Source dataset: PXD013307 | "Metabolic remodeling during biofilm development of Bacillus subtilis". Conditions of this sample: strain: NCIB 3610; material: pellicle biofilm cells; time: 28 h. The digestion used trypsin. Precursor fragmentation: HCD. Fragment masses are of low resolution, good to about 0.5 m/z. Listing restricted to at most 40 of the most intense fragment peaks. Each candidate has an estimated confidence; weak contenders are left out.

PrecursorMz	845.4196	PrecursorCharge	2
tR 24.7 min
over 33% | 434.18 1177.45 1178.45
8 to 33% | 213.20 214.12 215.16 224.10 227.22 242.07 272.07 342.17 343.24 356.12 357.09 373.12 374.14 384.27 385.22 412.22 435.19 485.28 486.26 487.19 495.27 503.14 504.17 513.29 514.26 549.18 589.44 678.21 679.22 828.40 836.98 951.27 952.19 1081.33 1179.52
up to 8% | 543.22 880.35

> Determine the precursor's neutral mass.
That works out to 1688.825 Da: (m/z − 1.00728) × 2.

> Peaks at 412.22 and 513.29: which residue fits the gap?
Delta = 101.07; match: threonine (T) (residue mass 101.05).

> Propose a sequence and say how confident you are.
KLGITPEASDEDGTTR (very high)

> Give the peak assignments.
mz,ion
224.10,b2-H2O
242.07,b2
384.27,a4
412.22,b4
434.18,y4
435.19,y4 M+1
485.28,a5
495.27,b5-H2O
513.29,b5
549.18,y5
589.44,y11^2
678.21,y6
951.27,y9
1177.45,y11

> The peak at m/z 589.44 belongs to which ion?
m/z 589.44 is due to y11^2, that is, the last 11 residues (PEASDEDGTTR), charge 2+.